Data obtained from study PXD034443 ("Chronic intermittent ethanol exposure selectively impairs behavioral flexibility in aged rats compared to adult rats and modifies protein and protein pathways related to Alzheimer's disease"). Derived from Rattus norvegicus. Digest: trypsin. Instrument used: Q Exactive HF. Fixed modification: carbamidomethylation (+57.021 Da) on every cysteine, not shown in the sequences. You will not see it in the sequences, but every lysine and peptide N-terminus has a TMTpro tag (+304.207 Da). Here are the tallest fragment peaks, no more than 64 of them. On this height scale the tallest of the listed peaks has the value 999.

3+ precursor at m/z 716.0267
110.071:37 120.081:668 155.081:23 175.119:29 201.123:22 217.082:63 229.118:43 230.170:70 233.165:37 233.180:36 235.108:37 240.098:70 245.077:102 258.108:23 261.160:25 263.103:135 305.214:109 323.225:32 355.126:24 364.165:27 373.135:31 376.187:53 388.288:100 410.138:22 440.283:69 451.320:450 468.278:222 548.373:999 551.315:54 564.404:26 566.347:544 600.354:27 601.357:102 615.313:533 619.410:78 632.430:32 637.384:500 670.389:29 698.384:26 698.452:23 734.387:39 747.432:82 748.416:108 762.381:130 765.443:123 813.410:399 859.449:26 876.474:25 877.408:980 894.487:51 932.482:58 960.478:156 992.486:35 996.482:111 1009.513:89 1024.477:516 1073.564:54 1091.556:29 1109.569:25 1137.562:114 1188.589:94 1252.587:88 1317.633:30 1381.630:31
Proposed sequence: YM[Oxidation]FDFLDEQADK
Probability: 99%
Other contenders: none
Molecular formula: C85[13C]14H146N16[15N]4O30S
Share of listed intensity explained: 80%
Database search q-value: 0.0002
Measured neutral mass: 2145.058 Da
Residues whose order the peaks leave open: none
Peaks accounted for:
110.071 37 n/a
120.081 668 immonium F
155.081 23 n/a
175.119 29 n/a
201.123 22 int LD-CO
217.082 63 int DE-CO
229.118 43 int LD
230.170 70 n/a
233.165 37 int FL-CO
233.180 36 n/a
235.108 37 int FD-CO
240.098 70 int EQ-H2O
245.077 102 int DE
258.108 23 int EQ
261.160 25 int FL
263.103 135 int FD
305.214 109 cleaved tag
323.225 32 n/a
355.126 24 int DEQ-H2O
364.165 27 n/a
373.135 31 int DEQ
376.187 53 int DFL
388.288 100 n/a
410.138 22 int M[Oxidation]FD
440.283 69 a1
451.320 450 y1
468.278 222 b1
548.373 999 n/a
551.315 54 b2-CH4SO
564.404 26 n/a
566.347 544 y2
600.354 27 n/a
601.357 102 n/a
615.313 533 b2
619.410 78 n/a
632.430 32 n/a
637.384 500 y3
670.389 29 n/a
698.384 26 b3-CH4SO
698.452 23 n/a
734.387 39 a3
747.432 82 y4-H2O
748.416 108 y4-NH3
762.381 130 b3
765.443 123 y4
813.410 399 b4-CH4SO
859.449 26 n/a
876.474 25 y5-H2O
877.408 980 b4
894.487 51 y5
932.482 58 n/a
960.478 156 b5-CH4SO
992.486 35 y6-NH3
996.482 111 a5
1009.513 89 y6
1024.477 516 b5
1073.564 54 b6-CH4SO
1091.556 29 n/a
1109.569 25 a6
1137.562 114 b6
1188.589 94 b7-CH4SO
1252.587 88 b7
1317.633 30 b8-CH4SO
1381.630 31 b8